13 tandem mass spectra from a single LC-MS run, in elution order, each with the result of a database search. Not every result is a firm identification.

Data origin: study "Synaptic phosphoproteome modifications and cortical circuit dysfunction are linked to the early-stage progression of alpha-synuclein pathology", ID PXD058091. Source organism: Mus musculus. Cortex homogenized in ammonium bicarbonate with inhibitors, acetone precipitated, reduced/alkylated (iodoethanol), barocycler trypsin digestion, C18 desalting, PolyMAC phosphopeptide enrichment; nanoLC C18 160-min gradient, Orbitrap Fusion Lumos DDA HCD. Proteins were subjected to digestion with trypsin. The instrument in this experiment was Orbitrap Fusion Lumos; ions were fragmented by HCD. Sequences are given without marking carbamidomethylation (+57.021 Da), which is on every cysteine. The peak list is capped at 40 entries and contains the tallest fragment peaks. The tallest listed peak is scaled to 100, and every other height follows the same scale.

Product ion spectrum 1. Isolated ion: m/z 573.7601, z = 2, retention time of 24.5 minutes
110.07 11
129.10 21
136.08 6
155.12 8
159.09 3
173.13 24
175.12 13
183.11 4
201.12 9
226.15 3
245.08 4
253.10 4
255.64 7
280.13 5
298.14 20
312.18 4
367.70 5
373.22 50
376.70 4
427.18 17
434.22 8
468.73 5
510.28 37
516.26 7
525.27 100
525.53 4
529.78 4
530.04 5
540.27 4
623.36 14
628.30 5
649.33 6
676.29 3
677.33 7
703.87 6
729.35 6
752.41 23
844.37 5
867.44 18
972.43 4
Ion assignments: -
Sequence: not identified
Measured neutral mass: 1145.506 Da

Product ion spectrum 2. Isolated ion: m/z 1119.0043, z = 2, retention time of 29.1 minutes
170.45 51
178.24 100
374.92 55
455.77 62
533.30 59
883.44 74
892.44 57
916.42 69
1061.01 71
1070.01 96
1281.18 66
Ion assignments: -
Sequence: unassigned
Measured neutral mass: 2235.994 Da

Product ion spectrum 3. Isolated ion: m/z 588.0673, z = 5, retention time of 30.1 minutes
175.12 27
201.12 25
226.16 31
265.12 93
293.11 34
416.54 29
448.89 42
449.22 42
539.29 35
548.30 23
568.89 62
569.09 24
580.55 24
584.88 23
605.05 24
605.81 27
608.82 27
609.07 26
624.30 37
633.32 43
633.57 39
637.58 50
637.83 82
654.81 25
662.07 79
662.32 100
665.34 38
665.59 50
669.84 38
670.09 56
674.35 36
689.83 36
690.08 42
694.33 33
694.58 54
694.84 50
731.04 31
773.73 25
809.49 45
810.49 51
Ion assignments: -
Sequence: unknown
Measured neutral mass: 2935.300 Da

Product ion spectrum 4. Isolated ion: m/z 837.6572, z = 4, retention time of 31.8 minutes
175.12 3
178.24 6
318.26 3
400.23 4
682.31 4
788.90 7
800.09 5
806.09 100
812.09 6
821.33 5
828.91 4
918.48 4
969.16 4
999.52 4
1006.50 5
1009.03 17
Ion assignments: -
Sequence: none found
Measured neutral mass: 3346.600 Da

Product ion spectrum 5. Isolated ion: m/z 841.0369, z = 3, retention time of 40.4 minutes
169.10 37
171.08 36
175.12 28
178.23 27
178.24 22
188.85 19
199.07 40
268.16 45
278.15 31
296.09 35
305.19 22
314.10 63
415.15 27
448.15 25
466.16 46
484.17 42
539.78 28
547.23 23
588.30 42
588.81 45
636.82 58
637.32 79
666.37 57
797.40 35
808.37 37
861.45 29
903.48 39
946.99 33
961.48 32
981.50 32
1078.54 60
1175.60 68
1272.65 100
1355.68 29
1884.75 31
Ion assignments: -
Sequence: unidentified
Measured neutral mass: 2520.089 Da

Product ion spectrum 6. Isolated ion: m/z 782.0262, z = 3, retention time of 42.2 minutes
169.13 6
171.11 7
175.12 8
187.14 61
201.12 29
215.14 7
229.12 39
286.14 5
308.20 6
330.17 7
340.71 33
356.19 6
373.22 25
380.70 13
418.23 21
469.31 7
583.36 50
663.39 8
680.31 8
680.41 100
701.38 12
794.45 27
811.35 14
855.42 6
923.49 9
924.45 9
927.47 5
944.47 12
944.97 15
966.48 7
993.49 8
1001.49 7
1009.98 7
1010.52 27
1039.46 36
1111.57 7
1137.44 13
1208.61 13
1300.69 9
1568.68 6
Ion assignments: -
Sequence: no reliable match
Measured neutral mass: 2343.057 Da

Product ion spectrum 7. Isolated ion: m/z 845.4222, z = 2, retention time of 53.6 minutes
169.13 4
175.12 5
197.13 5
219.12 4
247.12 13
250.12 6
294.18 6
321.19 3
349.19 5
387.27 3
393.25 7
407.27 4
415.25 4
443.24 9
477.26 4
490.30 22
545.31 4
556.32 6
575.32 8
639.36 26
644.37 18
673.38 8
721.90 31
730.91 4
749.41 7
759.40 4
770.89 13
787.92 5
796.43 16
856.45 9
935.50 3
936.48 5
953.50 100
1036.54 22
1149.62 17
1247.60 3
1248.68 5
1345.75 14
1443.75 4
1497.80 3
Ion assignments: -
Sequence: unknown
Measured neutral mass: 1688.830 Da

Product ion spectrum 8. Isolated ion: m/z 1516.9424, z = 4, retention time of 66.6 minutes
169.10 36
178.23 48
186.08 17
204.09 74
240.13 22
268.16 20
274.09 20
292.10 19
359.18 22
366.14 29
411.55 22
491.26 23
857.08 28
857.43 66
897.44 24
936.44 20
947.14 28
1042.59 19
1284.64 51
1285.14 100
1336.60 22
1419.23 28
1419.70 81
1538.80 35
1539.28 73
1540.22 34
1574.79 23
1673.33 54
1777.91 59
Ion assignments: -
Sequence: unassigned
Measured neutral mass: 6063.740 Da

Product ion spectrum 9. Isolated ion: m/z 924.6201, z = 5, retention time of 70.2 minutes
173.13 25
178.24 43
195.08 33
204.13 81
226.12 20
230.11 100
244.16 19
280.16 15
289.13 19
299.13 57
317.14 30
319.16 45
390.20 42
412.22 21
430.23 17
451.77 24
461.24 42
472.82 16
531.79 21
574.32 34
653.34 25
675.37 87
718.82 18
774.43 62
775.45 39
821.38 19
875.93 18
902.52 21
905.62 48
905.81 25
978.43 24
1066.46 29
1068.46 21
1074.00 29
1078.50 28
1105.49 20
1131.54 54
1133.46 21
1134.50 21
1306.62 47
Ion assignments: -
Sequence: no peptide assigned
Measured neutral mass: 4618.064 Da

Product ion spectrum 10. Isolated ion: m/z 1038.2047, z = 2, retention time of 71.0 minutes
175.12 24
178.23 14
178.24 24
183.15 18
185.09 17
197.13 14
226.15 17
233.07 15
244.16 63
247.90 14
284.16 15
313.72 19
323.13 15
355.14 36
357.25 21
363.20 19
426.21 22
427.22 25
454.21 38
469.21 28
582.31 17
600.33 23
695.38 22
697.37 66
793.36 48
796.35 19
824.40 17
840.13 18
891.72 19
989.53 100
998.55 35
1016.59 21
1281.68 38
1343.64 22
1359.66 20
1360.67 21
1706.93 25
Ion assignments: -
Sequence: no confident match
Measured neutral mass: 2074.395 Da

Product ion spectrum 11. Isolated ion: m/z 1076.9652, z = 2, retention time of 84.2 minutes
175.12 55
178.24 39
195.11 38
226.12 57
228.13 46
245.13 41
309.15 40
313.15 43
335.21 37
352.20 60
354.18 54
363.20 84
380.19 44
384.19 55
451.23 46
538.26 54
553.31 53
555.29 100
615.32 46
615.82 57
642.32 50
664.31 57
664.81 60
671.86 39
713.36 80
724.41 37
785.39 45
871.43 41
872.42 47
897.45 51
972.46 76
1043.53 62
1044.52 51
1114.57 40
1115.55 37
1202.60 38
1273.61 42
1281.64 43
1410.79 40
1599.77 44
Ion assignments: -
Sequence: no reliable match
Measured neutral mass: 2151.916 Da

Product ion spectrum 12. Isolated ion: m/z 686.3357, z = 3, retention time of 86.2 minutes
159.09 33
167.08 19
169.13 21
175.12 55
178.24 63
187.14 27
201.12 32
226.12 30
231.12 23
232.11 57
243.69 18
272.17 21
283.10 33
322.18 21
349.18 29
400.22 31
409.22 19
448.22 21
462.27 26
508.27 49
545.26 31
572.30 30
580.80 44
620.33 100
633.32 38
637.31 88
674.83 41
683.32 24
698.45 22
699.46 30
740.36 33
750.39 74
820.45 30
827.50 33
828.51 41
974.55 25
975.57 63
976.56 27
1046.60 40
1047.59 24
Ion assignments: -
Sequence: not identified
Measured neutral mass: 2055.985 Da

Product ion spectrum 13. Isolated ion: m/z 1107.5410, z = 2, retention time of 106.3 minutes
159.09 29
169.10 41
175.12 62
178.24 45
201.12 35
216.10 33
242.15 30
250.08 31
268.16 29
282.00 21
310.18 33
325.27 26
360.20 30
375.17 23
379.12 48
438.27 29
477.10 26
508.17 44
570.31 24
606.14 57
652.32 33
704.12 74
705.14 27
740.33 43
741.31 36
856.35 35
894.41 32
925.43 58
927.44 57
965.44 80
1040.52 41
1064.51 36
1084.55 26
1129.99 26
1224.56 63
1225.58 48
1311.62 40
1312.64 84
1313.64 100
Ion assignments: -
Sequence: no peptide assigned
Measured neutral mass: 2213.067 Da